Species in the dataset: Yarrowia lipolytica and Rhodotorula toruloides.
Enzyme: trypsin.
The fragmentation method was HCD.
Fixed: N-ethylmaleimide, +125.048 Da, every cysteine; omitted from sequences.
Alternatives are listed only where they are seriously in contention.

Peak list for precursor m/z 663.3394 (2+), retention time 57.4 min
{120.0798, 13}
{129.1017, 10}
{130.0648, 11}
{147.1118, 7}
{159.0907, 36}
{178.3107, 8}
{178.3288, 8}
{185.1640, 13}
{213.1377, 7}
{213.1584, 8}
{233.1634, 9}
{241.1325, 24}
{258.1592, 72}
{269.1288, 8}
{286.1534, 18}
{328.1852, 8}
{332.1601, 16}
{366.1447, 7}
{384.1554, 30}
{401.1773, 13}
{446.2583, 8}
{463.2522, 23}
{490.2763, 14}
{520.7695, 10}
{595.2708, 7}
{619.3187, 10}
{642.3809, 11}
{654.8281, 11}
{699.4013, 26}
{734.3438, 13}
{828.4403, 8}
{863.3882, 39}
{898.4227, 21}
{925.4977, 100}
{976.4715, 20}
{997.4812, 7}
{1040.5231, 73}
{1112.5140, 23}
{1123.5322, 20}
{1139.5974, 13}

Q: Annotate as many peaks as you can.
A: 147.1118 y1, 446.2583 y4, 642.3809 y6, 699.4013 y7, 828.4403 y8, 925.4977 y9, 463.2522 y9^2+, 1040.5231 y10, 520.7695 y10^2+, 1139.5974 y11, 286.1534 b2, 401.1773 b3, 129.1017 y1-H2O, 258.1592 a2, 654.8281 parent-NH3^2+, 328.1852 VDI internal, 595.2708 PEGPVD internal, 159.0907 immonium W

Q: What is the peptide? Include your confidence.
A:
- WVDPEGPVDIAK	0.99

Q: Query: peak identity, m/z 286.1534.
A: That peak, m/z 286.1534, is b2: the first 2 residues (WV), charge 1+.